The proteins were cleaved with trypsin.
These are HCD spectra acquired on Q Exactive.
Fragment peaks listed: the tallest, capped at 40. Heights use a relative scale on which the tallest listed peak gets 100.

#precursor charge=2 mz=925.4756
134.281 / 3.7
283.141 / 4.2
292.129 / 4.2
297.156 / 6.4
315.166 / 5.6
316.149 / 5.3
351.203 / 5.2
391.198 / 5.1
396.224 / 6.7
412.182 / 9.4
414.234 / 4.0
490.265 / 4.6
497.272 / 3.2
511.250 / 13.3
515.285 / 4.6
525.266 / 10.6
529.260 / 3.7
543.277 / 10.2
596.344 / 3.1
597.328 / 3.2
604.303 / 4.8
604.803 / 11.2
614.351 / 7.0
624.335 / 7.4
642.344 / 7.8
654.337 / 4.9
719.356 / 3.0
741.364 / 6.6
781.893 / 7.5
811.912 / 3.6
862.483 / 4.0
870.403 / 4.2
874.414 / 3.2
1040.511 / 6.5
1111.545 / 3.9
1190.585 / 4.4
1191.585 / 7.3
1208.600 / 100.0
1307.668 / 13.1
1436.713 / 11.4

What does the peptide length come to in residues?
Length: 18 residues.

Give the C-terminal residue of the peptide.
Residue: lysine (K).

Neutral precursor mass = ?
Computed: 1848.937 Da. Method: (m/z − 1.00728) × 2.

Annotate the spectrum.
y11	1208.600
y12	1307.668
y13	1436.713
y11(2+)	604.803
b6-18	525.266
b6	543.277
b7	642.344
b7-18	624.335
a7	614.351
b5-18	396.224
y6	741.364
y9	1040.511
b4-18	297.156
b4	315.166
int(SVE)	316.149
y12(2+)	654.337
y5	604.303
y4	490.265
a6	515.285
y11-18	1190.585
y7	870.403
b5	414.234
y10	1111.545
y15(2+)	811.912

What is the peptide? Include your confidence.
1. GGISVEVPAGLEHNQSQK | 99%

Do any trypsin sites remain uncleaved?
Zero missed sites.

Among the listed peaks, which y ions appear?
y4, y5, y6, y7, y9, y10, y11, y12, y13 and y15.